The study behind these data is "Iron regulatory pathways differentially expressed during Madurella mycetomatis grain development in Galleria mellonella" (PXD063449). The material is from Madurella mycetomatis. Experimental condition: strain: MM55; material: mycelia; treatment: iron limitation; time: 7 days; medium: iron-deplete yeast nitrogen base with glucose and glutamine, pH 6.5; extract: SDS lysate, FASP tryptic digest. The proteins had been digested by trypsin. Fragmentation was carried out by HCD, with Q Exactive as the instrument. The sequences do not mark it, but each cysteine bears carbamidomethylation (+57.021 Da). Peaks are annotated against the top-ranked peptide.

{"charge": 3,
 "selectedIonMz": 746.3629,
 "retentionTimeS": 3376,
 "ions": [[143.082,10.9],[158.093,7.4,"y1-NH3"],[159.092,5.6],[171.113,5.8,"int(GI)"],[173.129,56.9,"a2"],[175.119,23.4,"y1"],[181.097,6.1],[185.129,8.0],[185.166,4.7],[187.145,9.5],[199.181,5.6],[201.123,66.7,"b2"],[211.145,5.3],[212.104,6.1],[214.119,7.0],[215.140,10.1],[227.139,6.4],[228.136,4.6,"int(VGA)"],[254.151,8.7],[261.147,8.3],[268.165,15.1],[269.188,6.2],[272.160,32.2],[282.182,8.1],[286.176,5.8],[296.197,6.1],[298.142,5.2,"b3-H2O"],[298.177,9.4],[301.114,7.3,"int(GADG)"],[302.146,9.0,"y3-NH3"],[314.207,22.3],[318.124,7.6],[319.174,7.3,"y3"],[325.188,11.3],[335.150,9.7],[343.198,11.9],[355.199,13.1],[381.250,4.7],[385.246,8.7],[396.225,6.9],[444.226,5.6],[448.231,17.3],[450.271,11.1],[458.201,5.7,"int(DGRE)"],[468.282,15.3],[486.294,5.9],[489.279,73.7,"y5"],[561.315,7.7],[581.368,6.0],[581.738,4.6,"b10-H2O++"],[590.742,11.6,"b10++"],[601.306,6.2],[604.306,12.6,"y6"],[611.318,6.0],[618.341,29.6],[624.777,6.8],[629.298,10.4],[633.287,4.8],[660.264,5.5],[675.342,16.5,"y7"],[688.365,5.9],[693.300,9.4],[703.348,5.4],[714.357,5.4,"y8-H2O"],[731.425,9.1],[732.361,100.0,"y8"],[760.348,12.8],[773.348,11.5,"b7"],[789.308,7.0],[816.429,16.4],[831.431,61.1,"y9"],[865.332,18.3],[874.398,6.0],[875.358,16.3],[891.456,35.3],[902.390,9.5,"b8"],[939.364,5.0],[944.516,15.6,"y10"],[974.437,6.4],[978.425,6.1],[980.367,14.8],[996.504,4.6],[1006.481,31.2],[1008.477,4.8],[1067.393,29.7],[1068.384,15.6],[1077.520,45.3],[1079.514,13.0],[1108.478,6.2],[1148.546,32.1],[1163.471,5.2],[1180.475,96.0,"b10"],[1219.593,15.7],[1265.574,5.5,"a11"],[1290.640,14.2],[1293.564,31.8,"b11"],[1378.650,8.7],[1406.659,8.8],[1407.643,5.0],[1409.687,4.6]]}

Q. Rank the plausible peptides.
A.
- LSDGREDEYDLLVGADGIGSR (0.99)

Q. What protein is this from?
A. Kynurenine 3-monooxygenase (MMYC01_201635, A0A175W1I4), residues 155 to 175.

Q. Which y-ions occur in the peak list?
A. y1, y3, y5, y6, y7, y8, y9 and y10.

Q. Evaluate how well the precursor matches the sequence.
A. Since the calculated m/z is 746.3609, the error works out to +2.7 ppm.